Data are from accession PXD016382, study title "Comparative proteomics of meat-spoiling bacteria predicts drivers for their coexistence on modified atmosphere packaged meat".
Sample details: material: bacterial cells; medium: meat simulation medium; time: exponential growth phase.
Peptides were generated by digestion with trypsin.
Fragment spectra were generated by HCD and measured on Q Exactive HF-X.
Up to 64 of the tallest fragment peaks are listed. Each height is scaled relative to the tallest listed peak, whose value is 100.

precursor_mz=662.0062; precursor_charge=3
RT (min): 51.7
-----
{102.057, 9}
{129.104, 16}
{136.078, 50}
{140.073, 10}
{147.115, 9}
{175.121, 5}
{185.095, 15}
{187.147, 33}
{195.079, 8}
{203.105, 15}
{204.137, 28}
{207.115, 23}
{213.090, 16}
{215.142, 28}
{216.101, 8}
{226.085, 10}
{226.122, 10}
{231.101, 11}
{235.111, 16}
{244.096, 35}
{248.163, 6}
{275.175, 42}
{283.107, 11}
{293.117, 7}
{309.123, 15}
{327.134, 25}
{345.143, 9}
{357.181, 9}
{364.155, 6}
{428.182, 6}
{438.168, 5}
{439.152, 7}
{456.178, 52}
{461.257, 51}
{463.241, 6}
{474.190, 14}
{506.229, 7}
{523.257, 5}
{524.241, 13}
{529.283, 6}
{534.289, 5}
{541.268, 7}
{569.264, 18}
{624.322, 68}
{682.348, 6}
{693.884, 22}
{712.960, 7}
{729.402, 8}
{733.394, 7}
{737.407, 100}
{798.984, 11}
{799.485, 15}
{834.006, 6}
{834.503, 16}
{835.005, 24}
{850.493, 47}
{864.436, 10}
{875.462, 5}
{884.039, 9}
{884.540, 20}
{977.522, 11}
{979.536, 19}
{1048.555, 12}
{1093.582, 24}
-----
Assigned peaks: {"y1 +R": 175.121, "y6": 733.394, "y7 +M": 864.436, "y8 +L": 977.522, "y9 +A": 1048.555, "y12++ +PQL": 693.884, "y13++ +A": 729.402, "y15++ +YE": 875.462, "b2 +YA": 235.111, "a2": 207.115, "immonium E": 102.057, "immonium Y": 136.078}
Peptide call: YAYEAPQLALMDSDLKR (confident)
PTMs: none; Monoisotopic mass: 1982.9772 Da; Precursor mass error: +9.9 ppm; Cleavages seen: 8 of 16; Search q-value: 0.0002; From protein: Formate acetyltransferase (pflB, A0AAW9KBM5); Residues: 493-509; Protein's organism: Carnobacterium maltaromaticum; Measured neutral mass: 1982.997 Da; Stretches of unproven order: Y1-A2, Y3-E4, P6-L8, D12-K16
Another precursor seems to contribute: ETNEILYWAGK [z=2] - y1 147.115, y2 204.137, b2 231.101, y3 275.175, b3 345.143, y4 461.257, b4 474.190, y5 624.322, y6 737.407, y7 850.493, y8 979.536, y9 1093.582